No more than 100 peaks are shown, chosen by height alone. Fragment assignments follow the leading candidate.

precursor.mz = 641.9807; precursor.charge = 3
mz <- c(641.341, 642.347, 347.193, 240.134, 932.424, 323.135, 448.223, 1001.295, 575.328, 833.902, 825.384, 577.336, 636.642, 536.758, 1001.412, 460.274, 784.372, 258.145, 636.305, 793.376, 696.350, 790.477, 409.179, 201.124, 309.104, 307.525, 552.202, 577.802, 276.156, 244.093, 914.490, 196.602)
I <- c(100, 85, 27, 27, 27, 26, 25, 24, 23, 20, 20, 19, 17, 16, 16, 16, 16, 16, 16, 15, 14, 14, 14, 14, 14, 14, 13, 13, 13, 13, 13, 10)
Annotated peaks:
  276.156 y2
  347.193 y3
  460.274 y4
  932.424 y8
  784.372 y14²⁺
  833.902 y15²⁺
  258.145 b2
  825.384 y15-NH3²⁺
  240.134 b2-H2O
  636.305 precursor-NH3³⁺
  636.642 precursor-NH3³⁺ M+1
Match: KEVFDTSGKNNDELAEK
Est. probability: 0.90
Formula: C81H130N22O32
Precursor error: -1.0 ppm
Share of listed intensity explained: 30%
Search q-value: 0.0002
Order not fixed by the main ion series: K1-E2, F4-K9, N10-E13, E16-K17

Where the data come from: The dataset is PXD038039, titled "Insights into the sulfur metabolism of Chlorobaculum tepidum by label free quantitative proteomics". The sample originates from Chlorobaculum tepidum TLS. Protease: trypsin. Acquired with HCD fragmentation.